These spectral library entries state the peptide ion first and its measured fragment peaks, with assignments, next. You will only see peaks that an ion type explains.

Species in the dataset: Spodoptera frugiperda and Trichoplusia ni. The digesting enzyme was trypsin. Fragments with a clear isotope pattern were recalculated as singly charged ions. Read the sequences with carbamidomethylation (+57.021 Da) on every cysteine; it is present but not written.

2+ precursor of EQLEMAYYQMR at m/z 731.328
mass=136.076, height=4 = immonium Y
mass=158.094, height=3 = y1-NH3+
mass=175.119, height=16 = y1+
mass=240.098, height=48 = b2-H2O+
mass=241.081, height=7 = b2-NH3+
mass=243.134, height=24 = int(LE)
mass=258.108, height=30 = b2+
mass=306.159, height=6 = y2+
mass=353.183, height=30 = b3-H2O+
mass=354.168, height=5 = b3-NH3+
mass=371.189, height=5 = b3+
mass=434.217, height=6 = y3+
mass=482.227, height=12 = b4-H2O+
mass=597.285, height=28 = y4+
mass=760.343, height=60 = y5+
mass=831.384, height=93 = y6+
mass=962.427, height=73 = y7+
mass=1091.470, height=100 = y8+
mass=1204.552, height=64 = y9+
Estimated confidence: 99%

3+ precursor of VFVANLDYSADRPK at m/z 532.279
mass=120.081, height=76 = immonium F
mass=136.076, height=31 = immonium Y
mass=219.150, height=94 = a2+
mass=247.144, height=62 = b2+
mass=400.267, height=11 = y3+
mass=586.332, height=25 = y5+
mass=673.361, height=70 = y6+
mass=836.424, height=87 = y7+
mass=951.453, height=100 = y8+
mass=1064.528, height=30 = y9+
mass=1249.619, height=82 = y11+
mass=1348.692, height=79 = y12+
mass=1495.754, height=29 = y13+
Estimated confidence: 99%

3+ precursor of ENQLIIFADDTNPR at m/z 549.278
mass=120.081, height=72 = immonium F
mass=175.118, height=3 = y1+
mass=191.117, height=5 = int(FA-CO)
mass=219.112, height=4 = int(FA)
mass=231.062, height=5 = int(DD)
mass=242.152, height=3 = int(QL)
mass=243.108, height=3 = int(NQ)
mass=255.144, height=4 = y2-NH3+
mass=272.171, height=14 = y2+
mass=354.140, height=17 = b3-H2O+
mass=372.150, height=16 = b3+
mass=386.214, height=10 = y3+
mass=467.223, height=16 = b4-H2O+
mass=468.211, height=5 = y8++
mass=485.234, height=30 = b4+
mass=487.261, height=39 = y4+
mass=580.305, height=5 = b5-H2O+
mass=581.301, height=6 = y10++
mass=598.318, height=43 = b5+
mass=602.291, height=37 = y5+
mass=694.368, height=6 = b6-NH3+
mass=699.302, height=7 = y6-H2O+
mass=711.407, height=16 = b6+
mass=717.314, height=100 = y6+
mass=770.339, height=3 = y7-H2O+
mass=788.353, height=81 = y7+
mass=935.420, height=49 = y8+
Estimated confidence: 99%

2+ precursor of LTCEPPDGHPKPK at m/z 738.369
mass=129.102, height=6 = y1-H2O+
mass=133.043, height=6 = immonium C(cam)
mass=187.144, height=5 = a2+
mass=215.139, height=5 = b2+
mass=226.155, height=6 = y2-H2O+
mass=244.166, height=13 = y2+
mass=262.086, height=7 = int(TC)
mass=290.080, height=9 = int(CE)
mass=357.160, height=8 = b3-H2O+
mass=375.170, height=5 = b3+
mass=387.135, height=2 = int(CEP)
mass=391.129, height=1 = int(TCE)
mass=438.238, height=1 = y8++
mass=469.313, height=9 = y4+
mass=477.756, height=1 = y9-H2O++
mass=504.221, height=13 = b4+
mass=631.302, height=2 = y11++
mass=663.397, height=5 = y6+
mass=681.824, height=2 = y12++
mass=729.371, height=10 = parent-H2O++
mass=778.417, height=2 = y7+
mass=875.476, height=13 = y8+
mass=954.511, height=3 = y9-H2O+
mass=972.526, height=100 = y9+
mass=989.423, height=1 = b9-H2O+
mass=1007.420, height=2 = b9+
mass=1101.563, height=8 = y10+
mass=1232.583, height=1 = b11+
Estimated confidence: 99%

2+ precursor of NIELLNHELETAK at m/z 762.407
mass=129.103, height=7 = y1-H2O+
mass=130.086, height=4 = y1-NH3+
mass=147.113, height=9 = y1+
mass=200.140, height=100 = a2+
mass=211.108, height=6 = b2-NH3+
mass=218.150, height=7 = y2+
mass=228.135, height=55 = b2+
mass=243.136, height=6 = int(IE)
mass=319.197, height=18 = y3+
mass=357.177, height=49 = b3+
mass=470.261, height=6 = b4+
mass=690.377, height=6 = y6+
mass=827.426, height=17 = y7+
mass=941.472, height=48 = y8+
mass=1054.548, height=64 = y9+
mass=1167.648, height=29 = y10+
mass=1205.614, height=5 = b10+
mass=1278.661, height=13 = y11-H2O+
mass=1296.673, height=73 = y11+
Estimated confidence: 99%

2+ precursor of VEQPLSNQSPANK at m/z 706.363
mass=129.102, height=3 = y1-H2O+
mass=147.113, height=2 = y1+
mass=183.150, height=4 = int(PL-CO)
mass=201.123, height=13 = a2+
mass=211.144, height=1 = int(PL)
mass=229.118, height=15 = b2+
mass=240.097, height=4 = int(EQ-H2O)
mass=258.107, height=5 = int(EQ)
mass=261.157, height=5 = y2+
mass=283.140, height=1 = int(PAN)
mass=357.178, height=12 = b3+
mass=412.220, height=4 = y4-NH3+
mass=429.246, height=23 = y4+
mass=516.279, height=9 = y5+
mass=540.278, height=4 = int(PLSNQ)
mass=627.311, height=8 = y6-NH3+
mass=644.340, height=4 = y6+
mass=758.381, height=7 = y7+
mass=828.387, height=2 = y8-NH3+
mass=845.411, height=24 = y8+
mass=958.495, height=7 = y9+
mass=1037.536, height=3 = y10-H2O+
mass=1038.527, height=7 = y10-NH3+
mass=1055.550, height=100 = y10+
mass=1165.595, height=19 = y11-H2O+
mass=1183.598, height=2 = y11+
Estimated confidence: 99%